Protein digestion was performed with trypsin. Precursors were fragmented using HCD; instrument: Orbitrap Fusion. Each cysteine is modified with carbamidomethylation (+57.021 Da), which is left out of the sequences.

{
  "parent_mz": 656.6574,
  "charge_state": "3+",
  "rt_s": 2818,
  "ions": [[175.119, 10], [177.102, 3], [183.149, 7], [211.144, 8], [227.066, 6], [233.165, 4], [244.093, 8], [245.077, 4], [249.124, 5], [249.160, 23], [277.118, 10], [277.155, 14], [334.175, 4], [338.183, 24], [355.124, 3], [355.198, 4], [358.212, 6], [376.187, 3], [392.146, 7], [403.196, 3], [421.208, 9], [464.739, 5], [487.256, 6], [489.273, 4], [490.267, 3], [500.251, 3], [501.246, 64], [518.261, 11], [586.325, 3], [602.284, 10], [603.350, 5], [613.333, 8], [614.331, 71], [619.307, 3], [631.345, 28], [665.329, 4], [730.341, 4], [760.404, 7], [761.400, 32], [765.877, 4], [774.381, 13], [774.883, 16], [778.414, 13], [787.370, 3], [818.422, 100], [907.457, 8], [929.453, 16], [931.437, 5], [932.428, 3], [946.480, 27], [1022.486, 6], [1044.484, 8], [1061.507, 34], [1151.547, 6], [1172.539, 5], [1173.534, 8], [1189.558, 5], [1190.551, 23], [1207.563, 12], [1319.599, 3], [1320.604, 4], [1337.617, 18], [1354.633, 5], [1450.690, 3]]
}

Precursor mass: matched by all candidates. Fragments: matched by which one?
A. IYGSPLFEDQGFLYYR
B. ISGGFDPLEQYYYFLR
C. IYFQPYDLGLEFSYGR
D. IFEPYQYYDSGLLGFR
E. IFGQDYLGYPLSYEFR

A
b and y ions that find a matching peak: 22 for A, 4 for B, 3 for C, 2 for D and 1 for E.

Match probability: 99%
Ion assignments: y6 = 818.42 | y4 = 614.33 | y3 = 501.25 | y8 = 1061.51 | y5 = 761.40 | b6 = 631.35 | y7 = 946.48 | y2 = 338.18 | a2 = 249.16 | y9 = 1190.55 | y10 = 1337.62 | y12++ isotope = 774.88 | y7-NH3 = 929.45 | b2 = 277.16 | y12++ = 774.38 | b7 = 778.41 | b11 = 1207.56 | b5 = 518.26 | int. PLFED = 602.28 | y1 = 175.12 | int. FE = 277.12 | b4 = 421.21 | b8 = 907.46 | int. DQ = 244.09 | b6-H2O = 613.33 | int. PL = 211.14 | y8-NH3 = 1044.48 | int. PL-CO = 183.15 | int. FED = 392.15 | b7-H2O = 760.40 | int. ED-H2O = 227.07 | int. PLFE = 487.26 | int. PLF = 358.21 | b9 = 1022.49 | a6 = 603.35 | b11-H2O = 1189.56 | y9-H2O = 1172.54 | b12 = 1354.63 | int. FE-CO = 249.12 | b3 = 334.18 | int. GSPL = 355.20 | y10-H2O isotope = 1320.60 | int. PLFEDQ = 730.34 | int. ED = 245.08 | y11 = 1450.69 | b5-H2O = 500.25 | y10-H2O = 1319.60 | b4-H2O = 403.20 | a5 = 490.27